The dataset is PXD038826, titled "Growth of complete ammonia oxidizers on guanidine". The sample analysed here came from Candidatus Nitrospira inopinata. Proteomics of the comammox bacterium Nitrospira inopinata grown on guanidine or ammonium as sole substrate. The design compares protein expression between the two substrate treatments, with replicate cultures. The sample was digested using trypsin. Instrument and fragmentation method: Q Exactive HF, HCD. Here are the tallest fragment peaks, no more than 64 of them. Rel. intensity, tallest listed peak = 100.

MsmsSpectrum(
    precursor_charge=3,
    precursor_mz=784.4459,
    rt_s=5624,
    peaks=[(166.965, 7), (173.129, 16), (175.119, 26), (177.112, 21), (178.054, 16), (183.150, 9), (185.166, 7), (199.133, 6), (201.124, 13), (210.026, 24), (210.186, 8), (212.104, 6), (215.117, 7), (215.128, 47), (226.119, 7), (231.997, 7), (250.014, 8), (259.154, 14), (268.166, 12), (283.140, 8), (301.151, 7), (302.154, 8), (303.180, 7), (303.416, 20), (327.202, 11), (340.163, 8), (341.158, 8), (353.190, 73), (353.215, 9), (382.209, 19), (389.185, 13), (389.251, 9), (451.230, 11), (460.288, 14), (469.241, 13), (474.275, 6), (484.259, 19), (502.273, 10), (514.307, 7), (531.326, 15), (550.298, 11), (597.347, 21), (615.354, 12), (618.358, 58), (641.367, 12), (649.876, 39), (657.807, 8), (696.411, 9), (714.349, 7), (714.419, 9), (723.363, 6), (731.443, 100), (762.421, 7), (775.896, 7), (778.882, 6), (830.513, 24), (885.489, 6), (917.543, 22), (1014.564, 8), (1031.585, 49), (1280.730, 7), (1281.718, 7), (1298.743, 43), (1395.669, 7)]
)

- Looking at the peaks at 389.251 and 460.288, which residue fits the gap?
  The spacing of 71.037 matches alanine (A), whose residue mass is 71.037.

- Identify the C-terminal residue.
  R, arginine.

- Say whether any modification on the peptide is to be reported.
  Negative.

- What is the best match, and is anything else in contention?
  TVMGILVGGGPAPGINSVISAATIR
Est. probability: 0.99

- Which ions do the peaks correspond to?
  * 731.44 = y7
* 618.36 = y6
* 1031.59 = y10
* 1298.74 = y13
* 649.88 = y13^2+
* 175.12 = y1
* 830.51 = y8
* 917.54 = y9
* 597.35 = b6-H2O
* 484.26 = b5-H2O
* 382.21 = PGIN internal
* 173.13 = a2
* 531.33 = y5
* 460.29 = y4
* 389.19 = b4
* 201.12 = b2
* 469.24 = PGINS internal
* 641.37 = y13-NH3^2+
* 615.35 = b6
* 268.17 = PGI internal
* 327.20 = LVGG internal
* 550.30 = PAPGIN internal
* 502.27 = b5
* 714.42 = b7
* 389.25 = y3
* 696.41 = b7-H2O
* 283.14 = GGPA internal
* 302.15 = MGI internal
* 1014.56 = y10-NH3
* 1281.72 = y13-NH3
* 301.15 = NSV internal
* 226.12 = GPA internal
* 1280.73 = y13-H2O
* 885.49 = b10
* 212.10 = GGP internal
* 474.28 = a5

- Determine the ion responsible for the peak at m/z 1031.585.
  The peak at m/z 1031.585 comes from y10, that is, the last 10 residues (NSVISAATIR), charge 1+.

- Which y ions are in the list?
  y1, y3, y4, y5, y6, y7, y8, y9, y10 and y13.